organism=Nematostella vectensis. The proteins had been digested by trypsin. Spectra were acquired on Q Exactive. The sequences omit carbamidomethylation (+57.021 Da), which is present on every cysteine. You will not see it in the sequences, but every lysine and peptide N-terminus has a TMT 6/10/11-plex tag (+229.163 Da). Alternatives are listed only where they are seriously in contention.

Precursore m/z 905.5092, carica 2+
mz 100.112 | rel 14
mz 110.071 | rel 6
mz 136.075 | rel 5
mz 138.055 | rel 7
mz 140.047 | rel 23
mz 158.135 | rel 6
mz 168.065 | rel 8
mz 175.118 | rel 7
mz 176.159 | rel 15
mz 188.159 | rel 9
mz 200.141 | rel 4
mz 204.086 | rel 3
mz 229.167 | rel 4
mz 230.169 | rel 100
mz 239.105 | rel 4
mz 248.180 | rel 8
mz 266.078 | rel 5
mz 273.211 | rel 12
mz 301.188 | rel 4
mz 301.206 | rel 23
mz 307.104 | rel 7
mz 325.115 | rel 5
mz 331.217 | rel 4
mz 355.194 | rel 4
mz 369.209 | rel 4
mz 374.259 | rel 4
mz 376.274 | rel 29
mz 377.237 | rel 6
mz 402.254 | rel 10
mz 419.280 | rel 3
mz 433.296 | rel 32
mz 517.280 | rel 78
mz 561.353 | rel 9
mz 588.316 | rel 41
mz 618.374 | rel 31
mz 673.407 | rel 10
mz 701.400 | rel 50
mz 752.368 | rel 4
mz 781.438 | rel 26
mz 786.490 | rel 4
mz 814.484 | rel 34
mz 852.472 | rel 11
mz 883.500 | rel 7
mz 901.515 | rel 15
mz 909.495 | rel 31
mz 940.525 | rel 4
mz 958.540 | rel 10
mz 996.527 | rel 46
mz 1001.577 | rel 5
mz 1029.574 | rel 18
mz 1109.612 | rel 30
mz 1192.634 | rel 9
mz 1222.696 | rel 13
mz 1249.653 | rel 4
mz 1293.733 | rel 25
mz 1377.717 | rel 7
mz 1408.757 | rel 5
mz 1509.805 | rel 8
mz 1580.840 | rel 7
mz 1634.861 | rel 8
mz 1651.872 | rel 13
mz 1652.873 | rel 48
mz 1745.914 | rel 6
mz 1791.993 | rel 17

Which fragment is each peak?
immonium Y (136.08), cleaved tag (230.17), a1 (273.21), b1 (301.21), a2 (374.26), y1 (376.27), b2 (402.25), y2 (433.30), b3 (517.28), y3 (561.35), b4 (588.32), y4 (618.37), a5 (673.41), b5 (701.40), y5 (781.44), a6 (786.49), b6 (814.48), y6 (852.47), b7-H2O (883.50), b7 (901.52), y7 (909.50), b8-H2O (940.53), b8 (958.54), y8 (996.53), a9 (1001.58), b9 (1029.57), y9 (1109.61), b10 (1192.63), y10 (1222.70), b11 (1249.65), y11 (1293.73), b12 (1377.72), y12 (1408.76), y13 (1509.81)

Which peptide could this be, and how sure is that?
  ATDALLSGAYGQGK (prob. 99%)

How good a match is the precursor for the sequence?
Since the calculated m/z is 905.5092, the error works out to 0.0 ppm.